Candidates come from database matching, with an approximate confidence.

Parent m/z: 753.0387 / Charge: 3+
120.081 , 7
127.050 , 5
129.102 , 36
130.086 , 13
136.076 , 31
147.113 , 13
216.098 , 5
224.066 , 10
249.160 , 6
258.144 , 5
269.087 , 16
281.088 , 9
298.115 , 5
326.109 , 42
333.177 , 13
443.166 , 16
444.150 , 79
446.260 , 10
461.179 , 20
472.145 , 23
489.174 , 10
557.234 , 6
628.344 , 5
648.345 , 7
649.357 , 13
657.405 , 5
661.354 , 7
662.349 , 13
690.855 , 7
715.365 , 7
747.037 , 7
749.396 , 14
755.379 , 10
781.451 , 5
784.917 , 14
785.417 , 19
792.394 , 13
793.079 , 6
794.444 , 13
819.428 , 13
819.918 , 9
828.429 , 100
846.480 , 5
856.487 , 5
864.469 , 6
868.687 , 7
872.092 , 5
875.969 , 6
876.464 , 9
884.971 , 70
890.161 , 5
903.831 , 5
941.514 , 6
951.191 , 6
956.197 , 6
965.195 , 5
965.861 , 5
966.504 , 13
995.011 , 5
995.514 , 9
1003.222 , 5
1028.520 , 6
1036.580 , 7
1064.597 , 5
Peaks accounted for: 147.113 y1 | 333.177 y3 | 446.260 y4 | 661.354 y6 | 792.394 y7 | 1028.520 y9 | 649.357 y11^2 | 749.396 y13^2 | 784.917 y14^2 | 828.429 y15^2 | 884.971 y16^2 | 966.504 y17^2 | 995.011 y18^2 | 269.087 b3 | 326.109 b4 | 489.174 b5 | 129.102 y1-H2O | 130.086 y1-NH3 | 258.144 y2-H2O | 819.428 y15-H2O^2 | 819.918 y15-NH3^2 | 875.969 y16-H2O^2 | 876.464 y16-NH3^2 | 472.145 b5-NH3 | 127.050 a2 | 298.115 a4 | 461.179 a5 | 747.037 precursor-H2O^3 | 216.098 internal TN | 136.076 imm(Y) | 785.417 y14^2 13C | 995.514 y18^2 13C
Top hit: D[-18.0106]GNGYISAAELRHVMTNLGEK (85%)
Modified residues: dehydration on D1
Calculated monoisotopic mass: 2256.0957 Da
Error: -0.6 ppm
Bonds covered: 13 of 20
Measured neutral mass: 2256.094 Da
Order taken from the database: D1-N3, A9-E10, L11-R12, H13-V14, T16-N17, G19-E20

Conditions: Cleavage enzyme: trypsin. The fragmentation method was HCD, and the measurements were made on Orbitrap Exploris 480.